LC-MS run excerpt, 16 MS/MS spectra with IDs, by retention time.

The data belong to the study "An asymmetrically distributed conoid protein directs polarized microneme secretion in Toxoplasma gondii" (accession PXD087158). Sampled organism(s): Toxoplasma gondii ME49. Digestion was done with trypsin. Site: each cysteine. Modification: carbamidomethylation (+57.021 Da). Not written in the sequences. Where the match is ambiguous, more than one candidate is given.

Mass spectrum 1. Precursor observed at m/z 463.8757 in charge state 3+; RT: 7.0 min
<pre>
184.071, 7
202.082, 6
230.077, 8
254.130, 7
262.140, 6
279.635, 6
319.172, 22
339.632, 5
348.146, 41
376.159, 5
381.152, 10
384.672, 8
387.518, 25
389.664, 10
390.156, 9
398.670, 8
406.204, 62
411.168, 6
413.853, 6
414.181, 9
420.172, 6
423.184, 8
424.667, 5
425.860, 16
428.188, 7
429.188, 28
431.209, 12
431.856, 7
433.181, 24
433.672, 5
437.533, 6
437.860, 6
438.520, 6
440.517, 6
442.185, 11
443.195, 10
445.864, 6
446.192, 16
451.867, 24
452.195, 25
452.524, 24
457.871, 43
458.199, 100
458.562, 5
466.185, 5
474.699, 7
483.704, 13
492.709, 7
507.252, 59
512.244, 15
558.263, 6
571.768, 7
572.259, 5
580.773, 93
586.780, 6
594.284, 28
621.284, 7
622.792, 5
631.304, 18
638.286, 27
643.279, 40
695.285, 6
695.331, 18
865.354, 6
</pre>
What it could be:
- NDHRGDTSTSGSR, probability 99%
Formula: C51H84N22O24; Precursor mass error: +1.7 ppm; Cleavages seen: 8 of 12; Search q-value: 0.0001; From protein: AP2 domain transcription factor AP2VIIa-6 (AP2VIIA6, S8F2Z9); Species: Toxoplasma gondii
Annotation:
y3+ 319.172
y4+ 406.204
y5+ 507.252
y5++ 254.130
y6+ 594.284
y7+ 695.331
y10++ 512.244
y11++ 580.773
y11+++ 387.518
y12++ 638.286
y12+++ 425.860
b2+ 230.077
b3++ 184.071
b6+ 695.285
b6++ 348.146
b7++ 398.670
b8++ 442.185
b9++ 492.709
y11-H2O++ 571.768
y11-NH3++ 572.259
b6-NH3++ 339.632
b7-H2O++ 389.664
b7-NH3++ 390.156
b8-H2O+ 865.354
b8-H2O++ 433.181
b8-NH3++ 433.672
b9-H2O++ 483.704
a2+ 202.082
prec-H2O+++ 457.871
prec-NH3+++ 458.199

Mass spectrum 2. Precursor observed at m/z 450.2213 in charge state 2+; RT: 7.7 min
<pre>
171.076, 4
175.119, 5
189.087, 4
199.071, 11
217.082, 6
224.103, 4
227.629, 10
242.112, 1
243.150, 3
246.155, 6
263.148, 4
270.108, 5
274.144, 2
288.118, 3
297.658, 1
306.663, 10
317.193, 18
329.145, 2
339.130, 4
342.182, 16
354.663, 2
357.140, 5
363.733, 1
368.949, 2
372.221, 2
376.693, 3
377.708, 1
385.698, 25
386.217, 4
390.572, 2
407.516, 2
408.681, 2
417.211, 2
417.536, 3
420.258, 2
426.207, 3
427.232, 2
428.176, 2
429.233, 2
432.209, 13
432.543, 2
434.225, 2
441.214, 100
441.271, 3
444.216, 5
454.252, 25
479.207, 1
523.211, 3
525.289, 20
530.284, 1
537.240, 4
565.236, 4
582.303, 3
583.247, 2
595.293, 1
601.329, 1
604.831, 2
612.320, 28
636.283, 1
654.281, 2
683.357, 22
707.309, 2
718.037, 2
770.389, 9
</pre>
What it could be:
- ESASAHAAR, probability 99%
Formula: C35H58N14O14; Precursor mass error: +2.6 ppm; Cleavages seen: 8 of 8; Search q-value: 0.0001; From protein: Mediator complex subunit MED17 (MED17, A0A125YGX7); Species: Toxoplasma gondii
Annotation:
y1+ 175.119
y2+ 246.155
y3+ 317.193
y4+ 454.252
y4++ 227.629
y5+ 525.289
y5++ 263.148
y6+ 612.320
y6++ 306.663
y7+ 683.357
y7++ 342.182
y8+ 770.389
y8++ 385.698
b2+ 217.082
b3+ 288.118
b6+ 583.247
b7+ 654.281
y6-NH3+ 595.293
y6-H2O++ 297.658
y8-H2O++ 376.693
b2-H2O+ 199.071
b3-H2O+ 270.108
b4-H2O+ 357.140
b5-H2O+ 428.176
b6-H2O+ 565.236
b8-H2O+ 707.309
a2+ 189.087
prec-H2O++ 441.214

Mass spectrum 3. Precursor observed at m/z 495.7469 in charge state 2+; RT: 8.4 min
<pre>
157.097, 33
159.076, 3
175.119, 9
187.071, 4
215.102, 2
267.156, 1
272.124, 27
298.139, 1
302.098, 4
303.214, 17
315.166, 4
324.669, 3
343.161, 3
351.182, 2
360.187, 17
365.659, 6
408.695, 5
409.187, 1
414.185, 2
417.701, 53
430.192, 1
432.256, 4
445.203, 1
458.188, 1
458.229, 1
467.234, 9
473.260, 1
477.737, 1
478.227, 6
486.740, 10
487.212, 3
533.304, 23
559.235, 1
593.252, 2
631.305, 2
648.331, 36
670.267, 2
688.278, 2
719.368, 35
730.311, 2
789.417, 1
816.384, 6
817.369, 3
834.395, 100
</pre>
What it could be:
- GVDADTEKR, probability 99%
Formula: C39H67N13O17; Precursor mass error: +1.5 ppm; Cleavages seen: 8 of 8; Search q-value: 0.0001
Annotation:
y1+ 175.119
y2+ 303.214
y3+ 432.256
y4+ 533.304
y4++ 267.156
y5+ 648.331
y5++ 324.669
y6+ 719.368
y6++ 360.187
y7+ 834.395
y7++ 417.701
y8++ 467.234
b2+ 157.097
b3+ 272.124
b4+ 343.161
b5+ 458.188
b6+ 559.235
b7+ 688.278
y5-NH3+ 631.305
y6-H2O++ 351.182
y7-NH3+ 817.369
y7-NH3++ 409.187
y8-H2O++ 458.229
b7-H2O+ 670.267
a4+ 315.166
a5+ 430.192
prec-H2O++ 486.740
int(DA-CO) 159.076
int(DA) 187.071
int(VD) 215.102
int(DAD) 302.098

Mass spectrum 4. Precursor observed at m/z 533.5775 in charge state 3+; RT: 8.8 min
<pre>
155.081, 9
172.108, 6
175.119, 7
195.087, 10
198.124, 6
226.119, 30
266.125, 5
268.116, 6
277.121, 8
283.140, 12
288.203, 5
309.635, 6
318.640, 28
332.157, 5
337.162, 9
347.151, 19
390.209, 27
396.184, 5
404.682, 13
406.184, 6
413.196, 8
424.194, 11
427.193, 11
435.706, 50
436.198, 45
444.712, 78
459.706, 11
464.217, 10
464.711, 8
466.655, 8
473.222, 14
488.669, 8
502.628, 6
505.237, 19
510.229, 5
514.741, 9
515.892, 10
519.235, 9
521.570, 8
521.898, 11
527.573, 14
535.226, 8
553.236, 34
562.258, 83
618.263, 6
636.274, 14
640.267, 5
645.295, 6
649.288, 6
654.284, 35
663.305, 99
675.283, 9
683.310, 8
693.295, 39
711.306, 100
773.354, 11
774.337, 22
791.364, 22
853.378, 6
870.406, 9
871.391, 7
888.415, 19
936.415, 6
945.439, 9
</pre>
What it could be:
- HGAASETGPQTGDSQR, probability 99%
Formula: C62H99N23O27; Precursor mass error: +1.6 ppm; Cleavages seen: 13 of 15; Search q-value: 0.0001; From protein: Uncharacterized protein (TGME49_245560, S8G005); Species: Toxoplasma gondii
Annotation:
y1+ 175.119
y3+ 390.209
y4+ 505.237
y5+ 562.258
y6+ 663.305
y6++ 332.157
y7+ 791.364
y7++ 396.184
y8+ 888.415
y8++ 444.712
y9+ 945.439
y9++ 473.222
b2+ 195.087
b3+ 266.125
b4+ 337.162
b5+ 424.194
b6+ 553.236
b6++ 277.121
b7+ 654.284
b8+ 711.306
b9++ 404.682
b10+ 936.415
b11++ 519.235
y6-H2O+ 645.295
y7-H2O+ 773.354
y7-NH3+ 774.337
y8-H2O+ 870.406
y8-NH3+ 871.391
y8-H2O++ 435.706
y8-NH3++ 436.198
y9-H2O++ 464.217
y9-NH3++ 464.711
y10-H2O++ 514.741
b5-H2O+ 406.184
b6-H2O+ 535.226
b6-H2O++ 268.116
b7-H2O+ 636.274
b7-H2O++ 318.640
b8-H2O+ 693.295
b8-H2O++ 347.151
b10-H2O++ 459.706
b11-H2O++ 510.229
b14-NH3++ 640.267
a8+ 683.310
prec-H2O+++ 527.573
int(GP) 155.081
int(PQ-CO) 198.124
int(PQ) 226.119
int(GPQ) 283.140

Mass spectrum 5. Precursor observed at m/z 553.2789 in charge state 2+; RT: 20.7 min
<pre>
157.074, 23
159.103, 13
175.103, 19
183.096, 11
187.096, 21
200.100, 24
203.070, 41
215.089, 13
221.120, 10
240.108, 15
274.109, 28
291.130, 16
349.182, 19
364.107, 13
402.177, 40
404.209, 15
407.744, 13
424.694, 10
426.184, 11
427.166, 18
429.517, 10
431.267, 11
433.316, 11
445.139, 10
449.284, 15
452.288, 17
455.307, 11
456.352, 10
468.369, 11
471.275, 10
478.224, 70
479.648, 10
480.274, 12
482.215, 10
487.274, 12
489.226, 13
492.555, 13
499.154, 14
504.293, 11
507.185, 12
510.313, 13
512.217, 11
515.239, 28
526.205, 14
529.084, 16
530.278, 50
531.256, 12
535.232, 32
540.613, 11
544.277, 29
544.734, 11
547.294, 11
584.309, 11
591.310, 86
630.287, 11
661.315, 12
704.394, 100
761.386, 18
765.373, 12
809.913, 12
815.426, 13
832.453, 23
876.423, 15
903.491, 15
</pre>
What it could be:
- SDAQLIESSR, probability 99%
Formula: C44H76N14O19; Precursor mass error: +1.9 ppm; Cleavages seen: 6 of 9; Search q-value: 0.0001; From protein: KOW motif domain-containing protein (TGME49_233000, S8GAM4); Species: Toxoplasma gondii
Annotation:
y3+ 349.182
y4+ 478.224
y5+ 591.310
y6+ 704.394
y7+ 832.453
y8+ 903.491
b2+ 203.070
b3+ 274.109
b5+ 515.239
y7-NH3+ 815.426
prec-H2O++ 544.277

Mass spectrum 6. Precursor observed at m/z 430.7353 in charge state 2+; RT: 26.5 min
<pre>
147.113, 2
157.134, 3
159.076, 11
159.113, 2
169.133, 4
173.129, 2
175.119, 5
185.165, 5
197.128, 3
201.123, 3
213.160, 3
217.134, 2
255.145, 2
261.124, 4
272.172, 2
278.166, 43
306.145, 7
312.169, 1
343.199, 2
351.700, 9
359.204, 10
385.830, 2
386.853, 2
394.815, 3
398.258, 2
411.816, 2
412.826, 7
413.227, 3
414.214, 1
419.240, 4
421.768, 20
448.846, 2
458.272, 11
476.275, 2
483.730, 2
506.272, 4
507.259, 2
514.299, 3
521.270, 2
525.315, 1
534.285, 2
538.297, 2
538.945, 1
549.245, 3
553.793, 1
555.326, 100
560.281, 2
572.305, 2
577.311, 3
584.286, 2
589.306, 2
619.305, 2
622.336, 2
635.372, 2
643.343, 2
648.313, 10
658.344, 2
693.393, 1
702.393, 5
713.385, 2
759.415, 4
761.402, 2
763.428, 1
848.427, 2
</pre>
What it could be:
- TGFPVSPR, probability 98%
Formula: C39H61N11O11; Precursor mass error: +1.0 ppm; Cleavages seen: 7 of 7; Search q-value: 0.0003; From protein: Uncharacterized protein (TGME49_212140, S8F060); Species: Toxoplasma gondii
Annotation:
y1+ 175.119
y2+ 272.172
y3+ 359.204
y4+ 458.272
y5+ 555.326
y5++ 278.166
y6+ 702.393
y6++ 351.700
y7+ 759.415
b2+ 159.076
b3+ 306.145
y2-NH3+ 255.145
y5-NH3+ 538.297
int(PV-CO) 169.133
int(PV) 197.128

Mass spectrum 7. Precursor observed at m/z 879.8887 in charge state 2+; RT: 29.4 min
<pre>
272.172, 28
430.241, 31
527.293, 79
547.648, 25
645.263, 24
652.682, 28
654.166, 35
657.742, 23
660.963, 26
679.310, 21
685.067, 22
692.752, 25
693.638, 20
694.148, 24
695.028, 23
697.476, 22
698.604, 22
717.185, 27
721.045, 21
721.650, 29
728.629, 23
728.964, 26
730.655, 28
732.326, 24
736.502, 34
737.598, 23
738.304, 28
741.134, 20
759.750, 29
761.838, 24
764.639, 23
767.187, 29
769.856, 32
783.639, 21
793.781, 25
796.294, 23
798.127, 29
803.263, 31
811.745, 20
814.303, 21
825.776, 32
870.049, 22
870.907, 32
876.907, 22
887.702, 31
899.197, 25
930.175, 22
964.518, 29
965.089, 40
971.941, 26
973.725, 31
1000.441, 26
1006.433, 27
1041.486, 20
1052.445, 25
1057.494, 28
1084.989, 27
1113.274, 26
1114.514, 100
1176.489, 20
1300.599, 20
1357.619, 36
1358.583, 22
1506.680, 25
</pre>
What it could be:
- DSQAGWGGESQEPGTPR, probability 90%
Formula: C72H107N23O29; Precursor mass error: +1.3 ppm; Cleavages seen: 7 of 16; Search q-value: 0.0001; From protein: Uncharacterized protein (TGME49_223080, S8FBB5); Species: Toxoplasma gondii
Annotation:
y2+ 272.172
y4+ 430.241
y5+ 527.293
y10+ 1057.494
y11+ 1114.514
y12+ 1300.599
y13+ 1357.619
y13++ 679.310
b6+ 645.263
y15-H2O++ 769.856

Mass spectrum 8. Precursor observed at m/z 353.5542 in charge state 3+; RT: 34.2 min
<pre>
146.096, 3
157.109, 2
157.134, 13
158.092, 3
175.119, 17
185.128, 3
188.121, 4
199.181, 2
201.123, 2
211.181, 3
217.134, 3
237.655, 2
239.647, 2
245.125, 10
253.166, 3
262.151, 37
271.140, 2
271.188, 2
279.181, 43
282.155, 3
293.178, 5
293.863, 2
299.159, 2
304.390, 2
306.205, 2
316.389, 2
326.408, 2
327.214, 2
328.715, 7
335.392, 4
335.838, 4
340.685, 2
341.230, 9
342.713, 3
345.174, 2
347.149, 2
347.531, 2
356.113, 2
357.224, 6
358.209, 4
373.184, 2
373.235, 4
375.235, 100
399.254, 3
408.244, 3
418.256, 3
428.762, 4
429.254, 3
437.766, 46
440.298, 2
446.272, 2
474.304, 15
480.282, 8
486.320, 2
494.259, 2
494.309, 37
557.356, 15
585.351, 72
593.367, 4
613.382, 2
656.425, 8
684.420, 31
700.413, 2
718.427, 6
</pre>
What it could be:
- ALRPFVLSR, probability 99%
Formula: C49H83N15O11; Precursor mass error: +1.1 ppm; Cleavages seen: 7 of 8; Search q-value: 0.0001; From protein: Biotin-acetyl-CoA-carboxylase ligase (TGME49_289760, S8F021); Species: Toxoplasma gondii
Annotation:
y1+ 175.119
y2+ 262.151
y3+ 375.235
y3++ 188.121
y4+ 474.304
y4++ 237.655
y6+ 718.427
y7++ 437.766
y8++ 494.309
b2+ 185.128
b3+ 341.230
b5+ 585.351
b5++ 293.178
b6+ 684.420
b6++ 342.713
b7++ 399.254
y1-H2O+ 157.109
y1-NH3+ 158.092
y2-NH3+ 245.125
y3-H2O+ 357.224
y3-NH3+ 358.209
y6-H2O+ 700.413
y7-H2O++ 428.762
y7-NH3++ 429.254
a2+ 157.134
a5+ 557.356
a6+ 656.425
int(LS) 201.123

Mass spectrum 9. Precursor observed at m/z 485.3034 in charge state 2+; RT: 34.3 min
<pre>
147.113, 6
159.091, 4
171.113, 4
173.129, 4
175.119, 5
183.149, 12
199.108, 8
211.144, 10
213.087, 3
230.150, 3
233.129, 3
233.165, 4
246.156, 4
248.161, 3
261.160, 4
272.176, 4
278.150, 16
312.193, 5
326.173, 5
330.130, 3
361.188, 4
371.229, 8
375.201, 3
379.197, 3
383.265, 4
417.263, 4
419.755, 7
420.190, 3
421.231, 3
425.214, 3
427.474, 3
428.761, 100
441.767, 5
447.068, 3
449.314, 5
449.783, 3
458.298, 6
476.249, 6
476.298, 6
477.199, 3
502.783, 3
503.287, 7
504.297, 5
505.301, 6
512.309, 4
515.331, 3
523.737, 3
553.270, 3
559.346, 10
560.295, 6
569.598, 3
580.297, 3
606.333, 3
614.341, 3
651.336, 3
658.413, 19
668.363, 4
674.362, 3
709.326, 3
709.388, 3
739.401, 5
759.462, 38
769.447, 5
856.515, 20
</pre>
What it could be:
- LPTVTPITK, probability 99%
Formula: C45H80N10O13; Precursor mass error: +1.7 ppm; Cleavages seen: 7 of 8; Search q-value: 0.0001; From protein: 26S proteasome regulatory subunit 4 homolog (TGME49_267080, S8G794); Species: Toxoplasma gondii
Annotation:
y1+ 147.113
y2+ 248.161
y4+ 458.298
y5+ 559.346
y6+ 658.413
y7+ 759.462
y8+ 856.515
y8++ 428.761
b2+ 211.144
b3+ 312.193
b5+ 512.309
y2-H2O+ 230.150
y7-H2O++ 371.229
y8-H2O++ 419.755
a2+ 183.149
prec-H2O++ 476.298
int(PT-CO) 171.113
int(PT) 199.108

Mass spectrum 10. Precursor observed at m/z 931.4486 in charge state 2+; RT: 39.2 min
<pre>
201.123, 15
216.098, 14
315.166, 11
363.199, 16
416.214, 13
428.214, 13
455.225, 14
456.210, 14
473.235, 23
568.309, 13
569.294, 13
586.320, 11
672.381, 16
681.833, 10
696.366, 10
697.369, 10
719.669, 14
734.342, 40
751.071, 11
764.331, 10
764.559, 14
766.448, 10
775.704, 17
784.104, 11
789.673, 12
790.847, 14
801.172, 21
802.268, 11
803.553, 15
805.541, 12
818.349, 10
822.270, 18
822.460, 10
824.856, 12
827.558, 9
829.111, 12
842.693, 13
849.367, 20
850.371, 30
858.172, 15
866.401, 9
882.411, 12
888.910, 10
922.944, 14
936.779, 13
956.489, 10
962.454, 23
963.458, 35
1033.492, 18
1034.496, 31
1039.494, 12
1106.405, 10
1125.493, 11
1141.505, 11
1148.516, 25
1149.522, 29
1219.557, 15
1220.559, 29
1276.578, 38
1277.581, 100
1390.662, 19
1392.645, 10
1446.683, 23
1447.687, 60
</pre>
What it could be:
- LSNTGLGADALDGDAQSTR, probability 99%
Formula: C74H124N24O32; Precursor mass error: +0.7 ppm; Cleavages seen: 12 of 18; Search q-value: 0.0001; From protein: KH domain protein (TGME49_320080, A0A125YV73); Species: Toxoplasma gondii
Annotation:
y3+ 363.199
y7+ 734.342
y8+ 849.367
y9+ 962.454
y10+ 1033.492
y11+ 1148.516
y12+ 1219.557
y13+ 1276.578
y15+ 1446.683
b2+ 201.123
b3+ 315.166
b4+ 416.214
b5+ 473.235
b6+ 586.320
y18-NH3++ 866.401
b5-H2O+ 455.225
b5-NH3+ 456.210
b6-H2O+ 568.309
b6-NH3+ 569.294
b8-H2O+ 696.366
y11+ 13C 1149.522

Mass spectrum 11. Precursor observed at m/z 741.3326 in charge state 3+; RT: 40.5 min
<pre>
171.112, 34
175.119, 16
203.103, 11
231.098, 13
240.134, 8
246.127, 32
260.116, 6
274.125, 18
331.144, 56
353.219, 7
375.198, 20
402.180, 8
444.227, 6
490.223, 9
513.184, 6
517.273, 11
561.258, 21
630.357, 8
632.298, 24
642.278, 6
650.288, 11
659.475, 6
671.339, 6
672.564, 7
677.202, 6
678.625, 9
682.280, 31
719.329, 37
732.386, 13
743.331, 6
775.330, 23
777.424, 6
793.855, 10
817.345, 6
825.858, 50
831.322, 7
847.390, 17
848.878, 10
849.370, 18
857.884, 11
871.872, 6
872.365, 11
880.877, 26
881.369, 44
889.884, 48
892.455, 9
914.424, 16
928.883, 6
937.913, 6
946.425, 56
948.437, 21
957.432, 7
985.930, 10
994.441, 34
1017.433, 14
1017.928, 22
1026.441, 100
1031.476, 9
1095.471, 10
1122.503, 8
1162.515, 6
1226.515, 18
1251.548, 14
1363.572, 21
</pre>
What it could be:
- AVCLQTWHMM[+15.9949]TQSAADAER, probability 95%
Formula: C91H144N28O31S3; Precursor mass error: +2.0 ppm; Cleavages seen: 16 of 18; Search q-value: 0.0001; From protein: Splicing factor Cactin (TGME49_244380, S8GPP8); Species: Toxoplasma gondii
Annotation:
y1+ 175.119
y3+ 375.198
y4+ 490.223
y5+ 561.258
y6+ 632.298
y7+ 719.329
y8+ 847.390
y9+ 948.437
y10+ 1095.471
y11+ 1226.515
y12+ 1363.572
y13++ 775.330
y14++ 825.858
y15++ 889.884
y16++ 946.425
y17++ 1026.441
b2+ 171.112
b3+ 331.144
b4+ 444.227
y10-CH4SO+ 1031.476
y11-CH4SO+ 1162.515
y14-CH4SO++ 793.855
y14-NH3++ 817.345
y15-H2O++ 880.877
y15-NH3++ 881.369
y16-CH4SO++ 914.424
y16-NH3++ 937.913
y17-CH4SO++ 994.441
y17-H2O++ 1017.433
y17-NH3++ 1017.928
b12-H2O++ 743.331
b15-H2O++ 857.884
int(CLQ) 402.180

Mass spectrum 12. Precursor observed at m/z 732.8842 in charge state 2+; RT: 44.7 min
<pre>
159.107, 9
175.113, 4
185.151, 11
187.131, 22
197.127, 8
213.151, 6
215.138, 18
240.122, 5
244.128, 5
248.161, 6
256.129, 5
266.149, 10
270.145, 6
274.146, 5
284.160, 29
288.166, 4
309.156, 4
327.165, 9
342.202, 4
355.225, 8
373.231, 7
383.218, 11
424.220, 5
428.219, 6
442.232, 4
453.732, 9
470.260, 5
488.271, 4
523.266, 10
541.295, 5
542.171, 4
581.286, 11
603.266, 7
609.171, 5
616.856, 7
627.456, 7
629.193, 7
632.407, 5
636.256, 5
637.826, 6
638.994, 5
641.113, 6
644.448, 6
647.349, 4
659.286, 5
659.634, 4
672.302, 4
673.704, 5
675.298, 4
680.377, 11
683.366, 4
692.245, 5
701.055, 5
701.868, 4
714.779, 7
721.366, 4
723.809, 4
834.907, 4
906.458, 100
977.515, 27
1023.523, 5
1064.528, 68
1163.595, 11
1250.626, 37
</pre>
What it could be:
- LTSVSAPEVGFETK, probability 99%
Formula: C65H105N15O23; Precursor mass error: +2.1 ppm; Cleavages seen: 6 of 13; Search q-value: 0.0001; From protein: AP2 domain transcription factor AP2IV-5 (AP2IV5, A0A125YK17); Species: Toxoplasma gondii
Annotation:
y2+ 248.161
y8+ 906.458
y8++ 453.732
y10+ 1064.528
y11+ 1163.595
y12+ 1250.626
b2+ 215.138
b5+ 488.271
b2-H2O+ 197.127
b3-H2O+ 284.160
b5-H2O+ 470.260
b6-H2O+ 541.295
int(SAP) 256.129

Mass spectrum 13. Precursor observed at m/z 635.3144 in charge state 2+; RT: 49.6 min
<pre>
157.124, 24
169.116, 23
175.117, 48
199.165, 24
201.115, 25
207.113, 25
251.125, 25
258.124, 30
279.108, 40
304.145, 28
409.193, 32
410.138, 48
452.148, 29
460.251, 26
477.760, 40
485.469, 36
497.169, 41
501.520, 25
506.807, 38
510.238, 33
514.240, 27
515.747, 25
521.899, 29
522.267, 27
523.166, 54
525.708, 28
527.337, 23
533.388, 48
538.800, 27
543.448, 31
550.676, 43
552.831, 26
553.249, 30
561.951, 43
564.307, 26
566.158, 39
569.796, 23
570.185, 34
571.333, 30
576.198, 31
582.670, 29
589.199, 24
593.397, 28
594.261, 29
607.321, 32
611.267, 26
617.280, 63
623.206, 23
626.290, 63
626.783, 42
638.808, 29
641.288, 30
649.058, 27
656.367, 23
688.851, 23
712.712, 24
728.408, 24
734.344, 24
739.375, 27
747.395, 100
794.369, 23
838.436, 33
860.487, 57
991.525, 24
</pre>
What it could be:
- YDMIIVDTSGR, probability 90%
Formula: C54H88N14O19S; Precursor mass error: +5.6 ppm; Cleavages seen: 4 of 10; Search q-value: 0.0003; From protein: signal-recognition-particle GTPase (TGME49_313100, A0A125YIZ8); Species: Toxoplasma gondii
Annotation:
y1+ 175.117
y7+ 747.395
y8+ 860.487
y9+ 991.525
b3+ 410.138
y6-NH3+ 617.280

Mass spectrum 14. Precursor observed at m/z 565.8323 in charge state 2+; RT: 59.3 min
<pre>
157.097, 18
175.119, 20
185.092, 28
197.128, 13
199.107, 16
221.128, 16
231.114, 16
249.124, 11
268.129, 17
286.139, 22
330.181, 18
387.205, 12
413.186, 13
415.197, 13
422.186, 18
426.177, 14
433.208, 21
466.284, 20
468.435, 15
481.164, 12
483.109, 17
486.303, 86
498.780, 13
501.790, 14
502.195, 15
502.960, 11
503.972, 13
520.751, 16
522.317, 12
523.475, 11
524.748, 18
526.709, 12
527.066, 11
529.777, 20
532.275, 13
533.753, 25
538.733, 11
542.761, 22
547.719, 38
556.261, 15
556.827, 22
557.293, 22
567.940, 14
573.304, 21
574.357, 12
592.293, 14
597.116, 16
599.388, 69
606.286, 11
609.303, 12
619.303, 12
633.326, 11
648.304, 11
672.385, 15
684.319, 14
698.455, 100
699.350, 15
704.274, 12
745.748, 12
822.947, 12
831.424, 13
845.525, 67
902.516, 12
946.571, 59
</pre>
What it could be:
- SPTFVLPLTR, probability 99%
Formula: C53H87N13O14; Precursor mass error: +0.4 ppm; Cleavages seen: 7 of 9; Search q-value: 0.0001; From protein: Uncharacterized protein (TGME49_245560, S8G005); Species: Toxoplasma gondii
Annotation:
y1+ 175.119
y4+ 486.303
y5+ 599.388
y6+ 698.455
y7+ 845.525
y8+ 946.571
y9++ 522.317
b2+ 185.092
b3+ 286.139
b4+ 433.208
b5+ 532.275
b3-H2O+ 268.129
b4-H2O+ 415.197
a2+ 157.097
prec-H2O++ 556.827
int(PT) 199.107
int(TF-CO) 221.128
int(TF-H2O) 231.114
int(TF) 249.124

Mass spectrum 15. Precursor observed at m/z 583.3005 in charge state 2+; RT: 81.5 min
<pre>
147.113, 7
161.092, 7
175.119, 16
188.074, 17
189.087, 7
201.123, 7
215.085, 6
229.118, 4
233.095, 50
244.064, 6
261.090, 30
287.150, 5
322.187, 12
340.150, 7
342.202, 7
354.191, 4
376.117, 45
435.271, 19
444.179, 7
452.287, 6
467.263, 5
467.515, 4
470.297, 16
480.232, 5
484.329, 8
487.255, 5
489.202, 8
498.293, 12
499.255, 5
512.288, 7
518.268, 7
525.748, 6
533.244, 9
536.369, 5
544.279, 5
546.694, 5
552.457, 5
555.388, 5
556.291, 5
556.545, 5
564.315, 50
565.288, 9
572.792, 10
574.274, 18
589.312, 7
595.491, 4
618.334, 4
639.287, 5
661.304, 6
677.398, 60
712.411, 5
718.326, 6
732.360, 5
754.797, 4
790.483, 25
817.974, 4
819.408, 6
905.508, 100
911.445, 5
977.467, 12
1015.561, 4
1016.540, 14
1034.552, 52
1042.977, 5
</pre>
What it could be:
- MEDLLELFR, probability 99%
Formula: C52H84N12O16S; Precursor mass error: +1.3 ppm; Cleavages seen: 8 of 8; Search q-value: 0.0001; From protein: Ribosomal protein RPS15 (TGRH88_024580, A0A7J6K8A0); Species: Toxoplasma gondii
Annotation:
y1+ 175.119
y2+ 322.187
y3+ 435.271
y4+ 564.315
y5+ 677.398
y6+ 790.483
y7+ 905.508
y8+ 1034.552
b2+ 261.090
b3+ 376.117
b4+ 489.202
y8-H2O+ 1016.540
a2+ 233.095
int(DL-CO) 201.123
int(DL) 229.118
int(DLL) 342.202

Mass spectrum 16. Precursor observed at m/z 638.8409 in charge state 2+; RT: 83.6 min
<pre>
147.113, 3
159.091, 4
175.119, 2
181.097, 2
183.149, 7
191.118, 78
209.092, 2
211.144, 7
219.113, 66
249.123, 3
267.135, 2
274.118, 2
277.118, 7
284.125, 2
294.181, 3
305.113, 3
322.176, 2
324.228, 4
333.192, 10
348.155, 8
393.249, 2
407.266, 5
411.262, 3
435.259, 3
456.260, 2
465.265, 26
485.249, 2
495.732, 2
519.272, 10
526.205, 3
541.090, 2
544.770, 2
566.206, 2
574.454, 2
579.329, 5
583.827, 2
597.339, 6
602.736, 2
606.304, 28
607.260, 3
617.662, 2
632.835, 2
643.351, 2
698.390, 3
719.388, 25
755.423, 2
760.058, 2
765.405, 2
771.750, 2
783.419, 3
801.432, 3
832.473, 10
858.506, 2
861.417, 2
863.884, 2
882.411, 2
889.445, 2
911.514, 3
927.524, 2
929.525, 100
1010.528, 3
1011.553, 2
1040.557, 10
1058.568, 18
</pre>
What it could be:
- AFEPLLSWWK, probability 99%
Formula: C65H89N13O14; Precursor mass error: +1.6 ppm; Cleavages seen: 8 of 9; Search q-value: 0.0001; From protein: Heat shock protein 90, putative (TGME49_244560, A0A125YHZ8); Species: Toxoplasma gondii
Annotation:
y1+ 147.113
y2+ 333.192
y3+ 519.272
y4+ 606.304
y5+ 719.388
y6+ 832.473
y7+ 929.525
y7++ 465.265
y8+ 1058.568
b2+ 219.113
b3+ 348.155
y7-H2O+ 911.514
y7-H2O++ 456.260
y8-H2O+ 1040.557
a2+ 191.118
int(PL-CO) 183.149
int(PL) 211.144
int(FE-CO) 249.123
int(SW) 274.118
int(FE) 277.118
int(PLL) 324.228
int(PLLS) 411.262
int(PLLSW) 597.339
int(PLLSWW) 783.419
imm. W 159.091